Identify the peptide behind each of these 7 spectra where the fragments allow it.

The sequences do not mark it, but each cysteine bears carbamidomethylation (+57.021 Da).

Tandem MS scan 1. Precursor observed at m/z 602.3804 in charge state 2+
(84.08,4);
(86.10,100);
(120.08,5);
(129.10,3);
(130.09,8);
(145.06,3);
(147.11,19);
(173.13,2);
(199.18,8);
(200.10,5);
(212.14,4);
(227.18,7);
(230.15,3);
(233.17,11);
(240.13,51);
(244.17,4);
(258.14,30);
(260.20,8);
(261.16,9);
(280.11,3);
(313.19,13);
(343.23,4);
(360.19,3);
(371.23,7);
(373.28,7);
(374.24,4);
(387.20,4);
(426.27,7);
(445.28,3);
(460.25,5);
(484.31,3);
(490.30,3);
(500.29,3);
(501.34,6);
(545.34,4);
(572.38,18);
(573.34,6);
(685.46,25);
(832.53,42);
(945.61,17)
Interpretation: unidentified

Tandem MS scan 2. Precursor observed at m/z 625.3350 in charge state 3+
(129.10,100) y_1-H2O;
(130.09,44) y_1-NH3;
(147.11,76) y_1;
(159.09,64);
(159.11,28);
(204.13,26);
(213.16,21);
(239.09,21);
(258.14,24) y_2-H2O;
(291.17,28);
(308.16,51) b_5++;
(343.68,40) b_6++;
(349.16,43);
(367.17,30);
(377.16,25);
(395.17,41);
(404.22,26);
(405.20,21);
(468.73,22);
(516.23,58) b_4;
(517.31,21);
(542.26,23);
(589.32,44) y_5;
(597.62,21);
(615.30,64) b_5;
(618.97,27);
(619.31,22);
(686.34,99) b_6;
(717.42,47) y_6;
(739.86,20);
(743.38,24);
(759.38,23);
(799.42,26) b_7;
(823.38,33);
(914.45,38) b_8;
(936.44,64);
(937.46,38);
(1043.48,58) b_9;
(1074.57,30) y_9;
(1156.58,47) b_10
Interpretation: RACQVALDEIKAEIEK via the M+1 peak
Confidence in the match: 99%
Calculated monoisotopic mass: 1871.9775 Da | Matched intensity: 54%

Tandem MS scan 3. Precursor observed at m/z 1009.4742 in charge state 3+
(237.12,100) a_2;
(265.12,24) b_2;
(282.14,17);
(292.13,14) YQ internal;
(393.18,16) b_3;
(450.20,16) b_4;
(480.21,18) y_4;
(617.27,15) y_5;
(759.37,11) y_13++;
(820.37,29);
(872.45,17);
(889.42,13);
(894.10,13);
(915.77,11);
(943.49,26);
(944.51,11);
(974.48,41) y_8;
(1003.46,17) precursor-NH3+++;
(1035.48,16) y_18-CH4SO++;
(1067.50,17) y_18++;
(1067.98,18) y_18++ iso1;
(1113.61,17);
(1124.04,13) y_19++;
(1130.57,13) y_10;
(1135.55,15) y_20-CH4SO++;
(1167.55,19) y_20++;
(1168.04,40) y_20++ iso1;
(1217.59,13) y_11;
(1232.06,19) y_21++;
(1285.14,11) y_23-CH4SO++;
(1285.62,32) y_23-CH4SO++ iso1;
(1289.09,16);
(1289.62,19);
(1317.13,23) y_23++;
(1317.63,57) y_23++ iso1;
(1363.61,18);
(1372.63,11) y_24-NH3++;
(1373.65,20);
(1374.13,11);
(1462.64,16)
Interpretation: TYQGLESLEEVCVYHSGVPIFHEGM(ox)K via the M+1 peak
Confidence in the match: 99%
Calculated monoisotopic mass: 3024.3997 Da | Matched intensity: 70%

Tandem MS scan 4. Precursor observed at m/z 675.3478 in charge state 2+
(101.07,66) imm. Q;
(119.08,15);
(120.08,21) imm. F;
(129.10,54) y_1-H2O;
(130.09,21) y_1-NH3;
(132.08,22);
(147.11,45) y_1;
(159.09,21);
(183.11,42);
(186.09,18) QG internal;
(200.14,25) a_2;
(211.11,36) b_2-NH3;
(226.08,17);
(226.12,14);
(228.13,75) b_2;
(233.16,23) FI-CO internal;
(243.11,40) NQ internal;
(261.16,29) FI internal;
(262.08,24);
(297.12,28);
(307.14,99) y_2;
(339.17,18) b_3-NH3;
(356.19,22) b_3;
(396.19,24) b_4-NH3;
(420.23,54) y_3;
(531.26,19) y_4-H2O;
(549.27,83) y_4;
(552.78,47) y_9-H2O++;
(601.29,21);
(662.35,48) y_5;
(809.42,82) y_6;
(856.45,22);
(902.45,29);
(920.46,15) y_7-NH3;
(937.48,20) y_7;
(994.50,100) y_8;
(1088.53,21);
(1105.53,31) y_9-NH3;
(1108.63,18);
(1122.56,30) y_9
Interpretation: LNQGQFIELCK
Confidence in the match: 99%
Calculated monoisotopic mass: 1348.6809 Da | Matched intensity: 80%

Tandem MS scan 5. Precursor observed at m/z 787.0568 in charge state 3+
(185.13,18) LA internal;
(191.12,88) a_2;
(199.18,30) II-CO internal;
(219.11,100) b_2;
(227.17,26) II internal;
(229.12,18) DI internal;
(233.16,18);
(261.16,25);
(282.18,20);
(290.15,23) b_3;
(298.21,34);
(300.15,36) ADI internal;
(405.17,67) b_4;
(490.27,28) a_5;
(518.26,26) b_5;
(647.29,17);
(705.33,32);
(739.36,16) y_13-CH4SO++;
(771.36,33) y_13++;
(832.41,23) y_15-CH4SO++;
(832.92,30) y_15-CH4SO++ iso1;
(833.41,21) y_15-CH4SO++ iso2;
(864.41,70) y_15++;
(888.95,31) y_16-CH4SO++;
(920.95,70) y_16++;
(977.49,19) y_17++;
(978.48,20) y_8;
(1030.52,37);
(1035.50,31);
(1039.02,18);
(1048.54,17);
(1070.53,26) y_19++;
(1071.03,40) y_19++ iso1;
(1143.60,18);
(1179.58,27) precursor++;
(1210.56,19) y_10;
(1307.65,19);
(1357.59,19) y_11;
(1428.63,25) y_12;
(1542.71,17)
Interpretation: FAADIISVLAM(ox)TMSGERECLK via the M+1 peak
Confidence in the match: 75%
Alternative assignments: FAADIISVLAMTM(ox)SGERECLK via the M+1 peak, 25%

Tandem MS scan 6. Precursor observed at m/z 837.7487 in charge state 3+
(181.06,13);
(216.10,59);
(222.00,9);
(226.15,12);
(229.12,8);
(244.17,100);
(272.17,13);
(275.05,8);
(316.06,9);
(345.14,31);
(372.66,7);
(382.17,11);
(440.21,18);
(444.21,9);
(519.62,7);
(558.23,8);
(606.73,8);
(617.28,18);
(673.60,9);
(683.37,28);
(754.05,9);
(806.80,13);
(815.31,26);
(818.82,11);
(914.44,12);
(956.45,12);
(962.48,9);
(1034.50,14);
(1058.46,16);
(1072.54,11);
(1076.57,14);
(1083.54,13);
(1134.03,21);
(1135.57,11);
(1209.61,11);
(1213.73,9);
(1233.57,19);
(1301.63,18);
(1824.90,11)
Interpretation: not identified

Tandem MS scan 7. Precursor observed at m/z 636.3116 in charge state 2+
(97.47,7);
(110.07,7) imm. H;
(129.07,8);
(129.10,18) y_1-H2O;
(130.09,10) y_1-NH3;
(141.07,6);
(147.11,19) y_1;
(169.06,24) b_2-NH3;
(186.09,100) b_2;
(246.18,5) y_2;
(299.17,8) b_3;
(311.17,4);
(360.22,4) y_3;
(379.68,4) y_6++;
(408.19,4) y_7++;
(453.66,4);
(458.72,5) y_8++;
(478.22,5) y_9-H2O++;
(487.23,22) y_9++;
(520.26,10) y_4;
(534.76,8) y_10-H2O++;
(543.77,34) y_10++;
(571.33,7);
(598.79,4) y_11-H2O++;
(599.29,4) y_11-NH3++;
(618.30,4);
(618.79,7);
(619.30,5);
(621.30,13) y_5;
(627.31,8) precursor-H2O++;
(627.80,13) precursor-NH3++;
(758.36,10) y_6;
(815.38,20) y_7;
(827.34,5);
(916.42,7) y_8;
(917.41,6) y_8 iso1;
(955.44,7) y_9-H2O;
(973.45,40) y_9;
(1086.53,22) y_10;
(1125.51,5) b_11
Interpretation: GQLGTGHTCNVK
Confidence in the match: 99%
Calculated monoisotopic mass: 1270.6088 Da | Matched intensity: 89%

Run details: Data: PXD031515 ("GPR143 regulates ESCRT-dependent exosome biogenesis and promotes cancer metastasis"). Taxon: Homo sapiens. The data come from Q Exactive.